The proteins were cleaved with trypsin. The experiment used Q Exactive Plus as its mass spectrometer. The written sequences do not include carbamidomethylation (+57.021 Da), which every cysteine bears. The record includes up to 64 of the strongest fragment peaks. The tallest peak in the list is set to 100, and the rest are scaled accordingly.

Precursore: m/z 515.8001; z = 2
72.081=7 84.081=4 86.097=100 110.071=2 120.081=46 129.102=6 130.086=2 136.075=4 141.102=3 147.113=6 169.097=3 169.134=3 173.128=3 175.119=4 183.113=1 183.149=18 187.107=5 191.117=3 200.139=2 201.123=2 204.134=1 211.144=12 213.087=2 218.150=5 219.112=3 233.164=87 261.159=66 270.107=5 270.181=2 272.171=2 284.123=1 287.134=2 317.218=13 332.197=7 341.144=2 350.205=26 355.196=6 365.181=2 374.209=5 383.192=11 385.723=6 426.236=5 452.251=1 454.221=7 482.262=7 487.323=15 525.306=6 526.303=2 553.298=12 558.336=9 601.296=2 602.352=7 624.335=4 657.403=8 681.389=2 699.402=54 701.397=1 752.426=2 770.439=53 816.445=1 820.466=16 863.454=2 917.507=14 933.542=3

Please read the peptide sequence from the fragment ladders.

Given a precursor m/z of 515.8001 and a charge of 2+, the neutral mass equals 1029.586 Da.

y ions read from the C-terminal end; the starting point is water plus a proton (19.018):
y1 147.113: +128.095 = K
y2 218.150: +71.037 = A
y3 317.218: +99.068 = V
y5 487.323: +170.105 = maybe A + V, or G + L/I; order not shown
y6 602.352: +115.029 = D
y7 699.402: +97.050 = P
y8 770.439: +71.037 = A
y9 917.507: +147.068 = F
Subtracting the last y ion from MH+: 113.09 = L/I

b-ion ladder, read starting at the N-terminus, from a single proton (1.007):
b2 261.159: +260.152 = maybe F + L/I; order not shown
b3 332.197: +71.038 = A
b 601.296: +269.099 = residues left unassigned

Across the two ladders, b 601.296 to the complement of y 487.323: 57.02 = G
Across the two ladders, b 601.296 to the complement of y 317.218: 113.09 = L/I

Answer: the peptide is IFAPDGIVAK, with calculated mass 1029.586 Da. The steps do not tell L from I, so the letters chosen there are not shown by the ladders.

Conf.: 99%
Ions assigned: 147.113 y_1, 218.150 y_2, 317.218 y_3, 487.323 y_5, 602.352 y_6, 699.402 y_7, 350.205 y_7²⁺, 770.439 y_8, 385.723 y_8²⁺, 917.507 y_9, 261.159 b_2, 332.197 b_3, 601.296 b_6, 129.102 y_1-H2O, 130.086 y_1-NH3, 200.139 y_2-H2O, 201.123 y_2-NH3, 681.389 y_7-H2O, 752.426 y_8-H2O, 233.164 a_2, 141.102 internal-AP-CO, 169.097 internal-AP, 191.117 internal-FA-CO, 213.087 internal-PD, 219.112 internal-FA, 270.107 internal-PDG, 270.181 internal-GIV, 284.123 internal-APD, 341.144 internal-APDG, 383.192 internal-PDGI, 482.262 internal-PDGIV, 553.298 internal-PDGIVA, 72.081 Imm-V, 84.081 Imm-K-NH3, 86.097 Imm-L/I, 120.081 Imm-F